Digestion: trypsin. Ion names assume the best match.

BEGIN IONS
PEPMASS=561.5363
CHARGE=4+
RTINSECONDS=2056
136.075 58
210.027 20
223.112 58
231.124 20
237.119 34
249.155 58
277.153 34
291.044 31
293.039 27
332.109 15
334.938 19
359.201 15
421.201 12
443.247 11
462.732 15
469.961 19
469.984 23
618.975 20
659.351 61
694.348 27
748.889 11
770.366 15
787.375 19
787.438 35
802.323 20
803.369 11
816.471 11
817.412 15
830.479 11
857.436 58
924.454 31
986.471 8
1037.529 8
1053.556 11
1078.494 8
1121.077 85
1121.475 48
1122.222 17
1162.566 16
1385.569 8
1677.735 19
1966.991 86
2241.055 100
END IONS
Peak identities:
1966.991: y18
659.351: y7
136.075: Imm-Y
249.155: a2
277.153: b2
924.454: y9
332.109: internal-TDD
359.201: y3
462.732: y9^2
770.366: y8-NH3
817.412: y15^2
748.889: y14^2
1078.494: b9
Putative peptide: YLLGYHTDDIKHQGSGVPSR
Assignment confidence: highly likely, 90%
Other contenders: none found
Chemical formula: C99H151N29O31
Calculated monoisotopic mass: 2242.1131 Da
Bonds covered: 7 of 19
Order taken from the database: Y1-L2, L3-Y5, T7-D9, I10-K11, H12-Q13, G14-V17, P18-R20